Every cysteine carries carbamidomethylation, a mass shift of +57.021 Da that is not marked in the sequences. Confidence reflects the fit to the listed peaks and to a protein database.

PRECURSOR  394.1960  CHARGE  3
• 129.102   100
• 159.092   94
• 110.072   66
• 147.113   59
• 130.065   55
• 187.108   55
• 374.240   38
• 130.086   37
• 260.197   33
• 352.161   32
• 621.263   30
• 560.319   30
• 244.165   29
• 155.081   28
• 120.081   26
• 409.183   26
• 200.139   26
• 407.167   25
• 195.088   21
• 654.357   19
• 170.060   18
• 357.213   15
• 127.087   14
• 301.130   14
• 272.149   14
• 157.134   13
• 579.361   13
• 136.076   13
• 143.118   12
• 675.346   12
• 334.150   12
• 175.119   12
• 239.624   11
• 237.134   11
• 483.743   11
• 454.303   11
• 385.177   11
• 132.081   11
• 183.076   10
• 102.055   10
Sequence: DVHGPDWNLK (confident)
Chemical formula: C53H77N15O16; Mass error: -0.9 ppm; Intensity explained: 72%; Bond coverage: 8 of 9; Measured neutral mass: 1179.566 Da; Residues the ladder does not order: D1-V2
Fragment annotation:
• 129.102   100 (y1-H2O)
• 159.092   94 (immonium W)
• 110.072   66 (immonium H)
• 147.113   59 (y1)
• 130.065   55 (n/a)
• 187.108   55 (a2)
• 374.240   38 (y3)
• 130.086   37 (y1-NH3)
• 260.197   33 (y2)
• 352.161   32 (b3)
• 621.263   30 (b6)
• 560.319   30 (y4)
• 244.165   29 (n/a)
• 155.081   28 (int(GP))
• 120.081   26 (n/a)
• 409.183   26 (b4)
• 200.139   26 (n/a)
• 407.167   25 (int(HGPD))
• 195.088   21 (int(HG))
• 654.357   19 (n/a)
• 170.060   18 (n/a)
• 357.213   15 (y3-NH3)
• 127.087   14 (int(GP-CO))
• 301.130   14 (int(WN))
• 272.149   14 (y4-NH3++)
• 157.134   13 (n/a)
• 579.361   13 (n/a)
• 136.076   13 (n/a)
• 143.118   12 (n/a)
• 675.346   12 (y5)
• 334.150   12 (b3-H2O)
• 175.119   12 (n/a)
• 239.624   11 (n/a)
• 237.134   11 (int(VH))
• 483.743   11 (y8++)
• 454.303   11 (n/a)
• 385.177   11 (n/a)
• 132.081   11 (n/a)
• 183.076   10 (n/a)
• 102.055   10 (n/a)

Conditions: Taxonomy: Homo sapiens. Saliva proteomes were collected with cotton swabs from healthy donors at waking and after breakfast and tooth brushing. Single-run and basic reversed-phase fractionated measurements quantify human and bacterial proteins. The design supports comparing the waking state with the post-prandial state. Experimental condition: material: saliva; clinical group: healthy; fraction: 6. The method of fragmentation was HCD.